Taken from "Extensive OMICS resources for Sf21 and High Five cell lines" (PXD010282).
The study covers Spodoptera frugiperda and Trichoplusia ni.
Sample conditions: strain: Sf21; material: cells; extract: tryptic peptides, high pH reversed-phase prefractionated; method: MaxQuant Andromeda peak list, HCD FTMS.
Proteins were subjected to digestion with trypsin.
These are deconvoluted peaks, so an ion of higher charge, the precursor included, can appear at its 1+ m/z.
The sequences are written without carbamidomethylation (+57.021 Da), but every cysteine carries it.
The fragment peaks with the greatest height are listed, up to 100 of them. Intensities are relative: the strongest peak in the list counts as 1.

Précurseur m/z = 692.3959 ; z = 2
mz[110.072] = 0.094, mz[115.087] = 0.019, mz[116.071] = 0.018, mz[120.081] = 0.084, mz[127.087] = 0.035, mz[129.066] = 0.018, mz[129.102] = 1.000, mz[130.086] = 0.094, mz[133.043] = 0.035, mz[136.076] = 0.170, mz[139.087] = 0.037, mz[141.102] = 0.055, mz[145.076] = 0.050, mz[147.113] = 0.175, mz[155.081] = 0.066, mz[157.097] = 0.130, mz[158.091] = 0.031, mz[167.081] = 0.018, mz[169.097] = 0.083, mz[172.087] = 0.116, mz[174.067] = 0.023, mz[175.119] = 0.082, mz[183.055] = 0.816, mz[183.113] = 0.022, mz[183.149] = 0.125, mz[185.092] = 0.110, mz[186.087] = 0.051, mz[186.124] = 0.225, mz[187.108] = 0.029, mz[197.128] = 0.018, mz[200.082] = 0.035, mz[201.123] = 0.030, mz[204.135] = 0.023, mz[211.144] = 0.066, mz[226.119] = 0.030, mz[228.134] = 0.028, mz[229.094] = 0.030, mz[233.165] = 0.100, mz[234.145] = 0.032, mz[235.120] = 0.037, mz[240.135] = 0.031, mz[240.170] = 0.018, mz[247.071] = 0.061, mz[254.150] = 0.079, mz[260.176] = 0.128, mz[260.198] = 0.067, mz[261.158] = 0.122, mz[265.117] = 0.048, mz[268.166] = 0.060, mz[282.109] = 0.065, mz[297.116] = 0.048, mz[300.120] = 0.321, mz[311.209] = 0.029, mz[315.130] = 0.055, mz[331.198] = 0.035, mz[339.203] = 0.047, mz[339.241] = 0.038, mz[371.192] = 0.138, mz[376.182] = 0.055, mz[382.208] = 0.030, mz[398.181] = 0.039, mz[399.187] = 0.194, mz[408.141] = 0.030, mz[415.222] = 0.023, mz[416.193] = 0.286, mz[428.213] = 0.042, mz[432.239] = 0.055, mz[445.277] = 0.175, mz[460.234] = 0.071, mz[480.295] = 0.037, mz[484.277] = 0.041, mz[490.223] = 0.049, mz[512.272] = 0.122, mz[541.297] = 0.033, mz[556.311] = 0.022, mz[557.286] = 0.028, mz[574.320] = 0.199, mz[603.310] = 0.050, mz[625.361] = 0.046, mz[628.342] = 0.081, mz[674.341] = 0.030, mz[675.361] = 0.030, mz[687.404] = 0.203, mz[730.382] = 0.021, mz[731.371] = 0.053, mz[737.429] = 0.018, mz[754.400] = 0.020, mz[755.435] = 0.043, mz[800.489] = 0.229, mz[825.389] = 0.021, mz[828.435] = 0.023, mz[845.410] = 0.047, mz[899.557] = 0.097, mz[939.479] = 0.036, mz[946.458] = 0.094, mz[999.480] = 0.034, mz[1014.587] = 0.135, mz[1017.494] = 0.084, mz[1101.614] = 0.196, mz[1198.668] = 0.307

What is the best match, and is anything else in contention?
GKPSDVLIEGQIK 0.99

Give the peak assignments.
- y1-H2O+, 129.102
- int. PSD, 300.120
- y11+, 1198.668
- y7+, 800.489
- b2+, 186.124
- y6+, 687.404
- y5+, 574.320
- y10+, 1101.614
- int. PSDV, 399.187
- y4+, 445.277
- y1+, 147.113
- y9+, 1014.587
- int. PSDVL, 512.272
- y8+, 899.557
- y1-NH3+, 130.086
- b2-NH3+, 169.097
- y2+, 260.198
- int. PSD-H2O, 282.109
- int. EGQ, 315.130
- int. KPSD, 428.213
- int. SDVL, 415.222
- y5-H2O+, 556.311

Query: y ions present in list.
y1, y2, y4, y5, y6, y7, y8, y9, y10 and y11.

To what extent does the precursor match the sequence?
m/z calculated: 692.3957. Resulting error: +0.2 ppm.

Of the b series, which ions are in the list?
b2.